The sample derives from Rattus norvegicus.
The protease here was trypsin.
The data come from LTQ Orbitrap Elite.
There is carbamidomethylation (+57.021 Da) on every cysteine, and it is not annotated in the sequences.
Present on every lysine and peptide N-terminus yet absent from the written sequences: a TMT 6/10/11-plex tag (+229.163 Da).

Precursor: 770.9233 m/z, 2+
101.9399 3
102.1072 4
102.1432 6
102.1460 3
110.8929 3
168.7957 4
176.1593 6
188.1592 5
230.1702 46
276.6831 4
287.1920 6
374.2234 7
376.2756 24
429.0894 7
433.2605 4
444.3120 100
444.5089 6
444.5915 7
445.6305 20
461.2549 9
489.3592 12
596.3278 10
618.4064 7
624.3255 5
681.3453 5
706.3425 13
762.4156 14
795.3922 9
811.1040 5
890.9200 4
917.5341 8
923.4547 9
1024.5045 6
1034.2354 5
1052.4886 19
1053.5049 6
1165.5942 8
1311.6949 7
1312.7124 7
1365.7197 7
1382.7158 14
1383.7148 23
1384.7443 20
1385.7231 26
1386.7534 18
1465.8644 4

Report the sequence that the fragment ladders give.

Given a precursor m/z of 770.9233 and a charge of 2+, the neutral mass equals 1539.832 Da.

Stepping through the y ions from the C-terminus, beginning from water plus a proton (19.018):
y1 376.2756: +357.2578 = K(+229.16)
y2 489.3592: +113.0836 = L/I
y3 618.4064: +129.0472 = E
y(n) 917.5341: +299.1277 = a gap (residues unknown)
MH+ exceeds the last y ion by 623.31, corresponding to a gap (residues unknown)

Reading from the N-terminal end, the b series starts at a proton (1.007):
b1 287.1920: +286.1847 = G with the terminal +229.16
b2 374.2234: +87.0314 = S
b3 461.2549: +87.0315 = S
b4 624.3255: +163.0706 = Y
b5 681.3453: +57.0198 = G
b6 795.3922: +114.0469 = N
b7 923.4547: +128.0625 = Q
b8 1052.4886: +129.0339 = E
Remaining mass between the last b ion and MH+ - H2O: 470.34 = tentatively K(+229.16) + L/I, order unknown

The peptide in the match is GSSYGNQELK, at 1539.830 Da by calculation. The steps do not tell L from I, so the letters chosen there are not shown by the ladders.

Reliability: almost certain, 99%
Assignments: {"230.1702": "intact tag", "287.1920": "b1", "374.2234": "b2", "376.2756": "y1", "433.2605": "a3", "461.2549": "b3", "489.3592": "y2", "596.3278": "a4", "618.4064": "y3", "624.3255": "b4", "681.3453": "b5", "762.4156": "prec-NH3²⁺", "795.3922": "b6", "917.5341": "y6", "923.4547": "b7", "1052.4886": "b8", "1165.5942": "b9"}